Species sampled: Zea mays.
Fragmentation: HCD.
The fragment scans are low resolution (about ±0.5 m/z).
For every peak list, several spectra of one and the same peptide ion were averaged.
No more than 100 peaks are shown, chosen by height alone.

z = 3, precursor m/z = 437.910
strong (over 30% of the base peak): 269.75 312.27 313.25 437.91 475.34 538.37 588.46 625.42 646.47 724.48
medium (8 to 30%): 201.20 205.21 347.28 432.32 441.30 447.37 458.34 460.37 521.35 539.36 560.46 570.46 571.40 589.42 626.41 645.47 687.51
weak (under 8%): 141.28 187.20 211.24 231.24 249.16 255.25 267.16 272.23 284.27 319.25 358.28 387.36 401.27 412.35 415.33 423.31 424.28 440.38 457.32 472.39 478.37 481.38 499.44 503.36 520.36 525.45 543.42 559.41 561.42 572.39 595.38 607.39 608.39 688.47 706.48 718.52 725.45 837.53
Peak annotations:
  312.27 y(2) +HR
  441.30 y(3) +E
  538.37 y(4) +P
  269.75 y(4)^2+
  625.42 y(5) +S
  724.48 y(6) +V
  837.53 y(7) +L
  475.34 b(5)
  588.46 b(6) +L
  687.51 b(7) +V
  423.31 y(3)-H2O
  520.36 y(4)-H2O
  521.35 y(4)-NH3
  607.39 y(5)-H2O
  608.39 y(5)-NH3
  706.48 y(6)-H2O
  457.32 b(5)-H2O
  458.34 b(5)-NH3
  570.46 b(6)-H2O
  447.37 a(5)
  560.46 b(11)-H2O^2+ or a(6)
  432.32 p-H2O^3+
  539.36 y(4) M+1
  589.42 b(6) M+1
  626.41 y(5) M+1
  688.47 b(7) M+1
  725.45 y(6) M+1
Proposed sequence: KFGAALVSPEHR
P(correct): 99%
Elemental formula: C59H94N18O16
Theoretical neutral mass: 1310.7095 Da
Matched intensity: 67%
Residues whose order the peaks leave open: K1-A5, H11-R12